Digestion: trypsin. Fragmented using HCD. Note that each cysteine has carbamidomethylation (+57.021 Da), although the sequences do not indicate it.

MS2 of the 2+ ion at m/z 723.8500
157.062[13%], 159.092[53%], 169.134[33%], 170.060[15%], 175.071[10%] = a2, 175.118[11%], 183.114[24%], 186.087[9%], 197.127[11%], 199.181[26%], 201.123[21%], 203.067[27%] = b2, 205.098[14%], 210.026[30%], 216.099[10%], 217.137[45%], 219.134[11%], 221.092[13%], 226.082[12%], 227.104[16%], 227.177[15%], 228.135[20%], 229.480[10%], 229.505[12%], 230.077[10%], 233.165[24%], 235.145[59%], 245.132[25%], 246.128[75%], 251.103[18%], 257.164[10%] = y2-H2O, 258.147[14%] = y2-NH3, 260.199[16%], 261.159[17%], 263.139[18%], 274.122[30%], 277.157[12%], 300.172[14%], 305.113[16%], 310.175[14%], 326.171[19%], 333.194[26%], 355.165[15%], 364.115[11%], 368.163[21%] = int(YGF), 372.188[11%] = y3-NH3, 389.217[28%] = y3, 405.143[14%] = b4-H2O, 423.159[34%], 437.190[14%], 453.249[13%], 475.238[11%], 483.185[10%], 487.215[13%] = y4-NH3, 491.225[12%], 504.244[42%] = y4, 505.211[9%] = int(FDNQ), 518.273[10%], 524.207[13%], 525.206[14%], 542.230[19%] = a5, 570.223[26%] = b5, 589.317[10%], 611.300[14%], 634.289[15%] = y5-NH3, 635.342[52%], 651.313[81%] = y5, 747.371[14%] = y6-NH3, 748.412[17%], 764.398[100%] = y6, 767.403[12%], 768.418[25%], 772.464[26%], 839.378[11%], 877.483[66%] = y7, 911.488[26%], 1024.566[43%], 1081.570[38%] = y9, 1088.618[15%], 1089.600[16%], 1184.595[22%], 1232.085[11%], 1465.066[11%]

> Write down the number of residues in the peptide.
12 residues.

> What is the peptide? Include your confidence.
SDYGFILFDNQK
Reliability: near certain
Alternatives: none

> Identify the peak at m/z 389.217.
You are looking at y3 at m/z 389.217, which corresponds to the last 3 residues (NQK), charge 1+.